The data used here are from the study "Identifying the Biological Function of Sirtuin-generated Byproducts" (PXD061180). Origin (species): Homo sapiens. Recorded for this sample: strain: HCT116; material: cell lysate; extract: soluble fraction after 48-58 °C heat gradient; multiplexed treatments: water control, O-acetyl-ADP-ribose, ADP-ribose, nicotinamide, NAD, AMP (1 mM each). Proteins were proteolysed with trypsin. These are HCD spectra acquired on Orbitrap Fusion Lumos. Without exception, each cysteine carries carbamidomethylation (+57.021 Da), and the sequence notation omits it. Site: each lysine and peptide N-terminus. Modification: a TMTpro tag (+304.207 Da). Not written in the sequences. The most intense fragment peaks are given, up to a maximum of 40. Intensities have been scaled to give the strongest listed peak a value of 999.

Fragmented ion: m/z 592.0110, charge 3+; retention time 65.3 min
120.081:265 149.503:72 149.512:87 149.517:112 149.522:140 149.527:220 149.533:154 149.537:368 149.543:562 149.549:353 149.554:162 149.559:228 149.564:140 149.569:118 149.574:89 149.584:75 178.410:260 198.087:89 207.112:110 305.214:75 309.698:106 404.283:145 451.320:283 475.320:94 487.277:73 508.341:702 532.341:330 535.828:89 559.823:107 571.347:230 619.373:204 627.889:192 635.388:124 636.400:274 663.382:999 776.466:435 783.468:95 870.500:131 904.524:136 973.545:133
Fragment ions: 451.320 y1; 508.341 y2; 636.400 y3; 783.468 y4; 870.500 y5; 404.283 b1; 475.320 b2; 532.341 b3; 663.382 b4; 776.466 b5; 904.524 b6; 619.373 y3-NH3; 973.545 b7-H2O; 635.388 a4; 120.081 Imm-F; 305.214 intact tag
Candidate sequences:
  VAGMLQSFQGK (almost certain, 99%)
Modifications: only the fixed ones | Intensity explained: 52% | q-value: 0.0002 | Measured neutral mass: 1773.011 Da